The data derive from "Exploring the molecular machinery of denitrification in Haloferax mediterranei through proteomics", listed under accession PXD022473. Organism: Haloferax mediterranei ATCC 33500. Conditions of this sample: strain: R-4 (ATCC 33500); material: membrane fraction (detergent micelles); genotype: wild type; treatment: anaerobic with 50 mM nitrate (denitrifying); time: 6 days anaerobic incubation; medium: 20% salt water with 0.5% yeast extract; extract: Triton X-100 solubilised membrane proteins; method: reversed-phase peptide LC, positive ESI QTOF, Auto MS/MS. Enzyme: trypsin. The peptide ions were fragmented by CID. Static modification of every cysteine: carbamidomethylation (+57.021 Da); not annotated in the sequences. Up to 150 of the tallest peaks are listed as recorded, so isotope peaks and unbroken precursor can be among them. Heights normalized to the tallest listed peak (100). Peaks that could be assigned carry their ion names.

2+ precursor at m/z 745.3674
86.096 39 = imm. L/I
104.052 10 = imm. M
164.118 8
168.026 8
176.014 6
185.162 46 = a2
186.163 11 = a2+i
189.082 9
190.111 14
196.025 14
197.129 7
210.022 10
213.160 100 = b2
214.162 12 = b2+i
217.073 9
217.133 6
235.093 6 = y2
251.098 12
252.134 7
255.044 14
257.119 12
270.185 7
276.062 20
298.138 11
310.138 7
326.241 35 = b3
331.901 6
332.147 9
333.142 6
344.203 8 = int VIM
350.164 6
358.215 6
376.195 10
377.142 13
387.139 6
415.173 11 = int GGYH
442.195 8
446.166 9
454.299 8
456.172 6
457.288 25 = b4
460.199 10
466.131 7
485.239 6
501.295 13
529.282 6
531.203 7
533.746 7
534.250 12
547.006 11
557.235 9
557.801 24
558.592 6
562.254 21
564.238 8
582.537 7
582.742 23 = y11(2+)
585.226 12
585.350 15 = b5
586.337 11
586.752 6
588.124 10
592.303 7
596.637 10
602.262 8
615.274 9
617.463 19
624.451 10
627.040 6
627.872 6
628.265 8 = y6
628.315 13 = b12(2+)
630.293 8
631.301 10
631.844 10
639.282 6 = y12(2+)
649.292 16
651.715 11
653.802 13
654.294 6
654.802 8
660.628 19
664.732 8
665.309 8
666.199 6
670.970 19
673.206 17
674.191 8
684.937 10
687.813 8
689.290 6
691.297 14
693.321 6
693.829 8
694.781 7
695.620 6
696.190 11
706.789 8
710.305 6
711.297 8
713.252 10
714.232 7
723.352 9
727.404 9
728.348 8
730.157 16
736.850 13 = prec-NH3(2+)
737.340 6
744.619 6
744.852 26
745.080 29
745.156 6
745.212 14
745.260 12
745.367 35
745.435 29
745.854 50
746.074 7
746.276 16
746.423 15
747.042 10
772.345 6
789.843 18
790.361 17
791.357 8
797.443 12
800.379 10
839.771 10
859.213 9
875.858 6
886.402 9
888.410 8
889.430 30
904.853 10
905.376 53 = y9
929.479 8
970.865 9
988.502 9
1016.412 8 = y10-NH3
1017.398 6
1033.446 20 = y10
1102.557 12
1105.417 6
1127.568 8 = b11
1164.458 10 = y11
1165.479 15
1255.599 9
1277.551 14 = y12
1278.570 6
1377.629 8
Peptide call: IVIMQGGYHGAQES (prob. 0.90)
Theoretical neutral mass: 1488.7031 Da; Intensity explained: 27%; Bonds covered: 7 of 13; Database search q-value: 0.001; Protein's organism: Haloferax mediterranei; Precursor neutral mass: 1488.720 Da; Peptide ends: one end was not made by the enzyme; Residues whose order the peaks leave open: I1-V2, G6-Y8, H9-A11, E13-S14